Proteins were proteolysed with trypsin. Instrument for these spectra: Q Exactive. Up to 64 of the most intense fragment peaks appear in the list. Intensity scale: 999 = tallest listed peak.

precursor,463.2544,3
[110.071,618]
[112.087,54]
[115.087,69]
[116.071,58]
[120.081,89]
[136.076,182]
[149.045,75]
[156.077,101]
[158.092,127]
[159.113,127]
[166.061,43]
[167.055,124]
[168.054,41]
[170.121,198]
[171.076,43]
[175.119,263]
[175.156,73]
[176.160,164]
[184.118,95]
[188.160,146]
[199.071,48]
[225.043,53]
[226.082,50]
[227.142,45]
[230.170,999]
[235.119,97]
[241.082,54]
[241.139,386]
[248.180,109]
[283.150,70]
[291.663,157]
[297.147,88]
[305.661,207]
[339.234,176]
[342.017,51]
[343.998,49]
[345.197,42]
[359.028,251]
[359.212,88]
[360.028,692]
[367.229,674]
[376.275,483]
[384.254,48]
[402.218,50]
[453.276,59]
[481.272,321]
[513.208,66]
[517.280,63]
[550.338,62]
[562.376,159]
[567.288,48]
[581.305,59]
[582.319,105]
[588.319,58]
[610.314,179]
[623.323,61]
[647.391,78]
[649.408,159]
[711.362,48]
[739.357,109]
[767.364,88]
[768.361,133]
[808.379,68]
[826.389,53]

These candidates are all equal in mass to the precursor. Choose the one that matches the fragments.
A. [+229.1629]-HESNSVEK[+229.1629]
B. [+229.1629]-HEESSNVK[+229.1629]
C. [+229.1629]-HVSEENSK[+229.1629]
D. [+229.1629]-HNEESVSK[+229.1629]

D
Matched fragment ions of the b and y series: 3 for A, 3 for B, 3 for C and 11 for D.

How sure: probable, 90%
Annotated peaks: immonium H 110.071 | b1^2+ 184.118 | intact tag 230.170 | b2^2+ 241.139 | b3-NH3^2+ 297.147 | b3^2+ 305.661 | a1 339.234 | b1 367.229 | y1 376.275 | a2 453.276 | b2 481.272 | y3 562.376 | a3 582.319 | b3 610.314 | y4 649.408 | a4 711.362 | b4 739.357 | b5-H2O 808.379 | b5 826.389